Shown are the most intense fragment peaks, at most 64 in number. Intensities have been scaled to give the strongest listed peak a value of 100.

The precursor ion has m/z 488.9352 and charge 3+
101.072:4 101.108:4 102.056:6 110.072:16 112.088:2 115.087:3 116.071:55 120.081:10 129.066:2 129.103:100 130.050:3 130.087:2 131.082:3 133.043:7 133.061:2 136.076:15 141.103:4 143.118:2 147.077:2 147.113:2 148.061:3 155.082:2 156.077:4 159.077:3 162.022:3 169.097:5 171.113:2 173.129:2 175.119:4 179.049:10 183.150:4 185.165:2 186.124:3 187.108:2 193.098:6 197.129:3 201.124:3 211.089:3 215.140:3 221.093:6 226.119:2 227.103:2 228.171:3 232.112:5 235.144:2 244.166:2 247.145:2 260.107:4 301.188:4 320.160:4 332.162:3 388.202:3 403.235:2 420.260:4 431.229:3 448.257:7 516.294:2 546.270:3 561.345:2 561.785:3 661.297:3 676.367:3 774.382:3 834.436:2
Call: KGYVLDGTKC[Carbamidomethyl]VKP (confidence 99%)
PTMs: carbamidomethylation on C10 | Elemental formula: C65H109N17O19S | Intensity explained: 32% | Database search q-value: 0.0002
Fragment assignments:
116.071: y1 +P
244.166: y2 +K
186.124: b2 +KG
448.257: b4 +YV
561.345: b5 +L
676.367: b6 +D
834.436: b8 +GT
561.785: b10 2+ +KC[Carbamidomethyl]
169.097: b2-NH3
332.162: b3-NH3
431.229: b4-NH3
101.108: a1
420.260: a4
320.160: int(GYV)
388.202: int(KC[Carbamidomethyl]V)
516.294: int(KC[Carbamidomethyl]VK)
133.043: imm. C(cam)
136.076: imm. Y

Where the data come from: Sample source (organism): Macrostomum lignano. Digestion of the proteins employed Lys-N. Instrument: Q Exactive; fragmentation: HCD.